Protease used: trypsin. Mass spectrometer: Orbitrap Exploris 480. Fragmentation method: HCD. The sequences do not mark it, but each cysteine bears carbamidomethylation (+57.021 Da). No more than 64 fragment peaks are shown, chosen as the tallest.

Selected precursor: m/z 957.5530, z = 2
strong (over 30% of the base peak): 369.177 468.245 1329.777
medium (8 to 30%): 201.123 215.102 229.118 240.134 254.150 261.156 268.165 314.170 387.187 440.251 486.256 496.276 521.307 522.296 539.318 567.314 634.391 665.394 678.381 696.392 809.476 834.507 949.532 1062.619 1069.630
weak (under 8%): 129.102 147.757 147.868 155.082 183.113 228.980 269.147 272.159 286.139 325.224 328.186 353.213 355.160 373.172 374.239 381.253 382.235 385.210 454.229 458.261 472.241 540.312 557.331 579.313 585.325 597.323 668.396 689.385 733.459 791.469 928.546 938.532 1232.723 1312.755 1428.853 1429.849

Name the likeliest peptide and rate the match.
VDLGTVPGILDTVLFINK
Reliability: confident
Not ruled out: none found

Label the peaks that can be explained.
- y1-H2O, 129.102
- int. PG, 155.082
- int. TV-H2O, 183.113
- int. TV, 201.123
- b2, 215.102
- int. DL, 229.118
- int. VPG, 254.150
- y2, 261.156
- int. PGI, 268.165
- int. LGT, 272.159
- int. DLG, 286.139
- b3, 328.186
- y3, 374.239
- b4, 385.210
- int. DLGT, 387.187
- a5, 458.261
- b5-H2O, 468.245
- b5, 486.256
- int. PGILD, 496.276
- y4, 521.307
- a6, 557.331
- b6-H2O, 567.314
- b6, 585.325
- int. PGILDT, 597.323
- y5, 634.391
- y12(2+), 665.394
- y6, 733.459
- y7, 834.507
- y8, 949.532
- y9, 1062.619
- y11, 1232.723
- y12-NH3, 1312.755
- y12, 1329.777
- y13, 1428.853
- y13 iso1, 1429.849

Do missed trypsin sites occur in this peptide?
None.

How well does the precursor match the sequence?
We calculate m/z 957.5510, so the error is +2.1 ppm.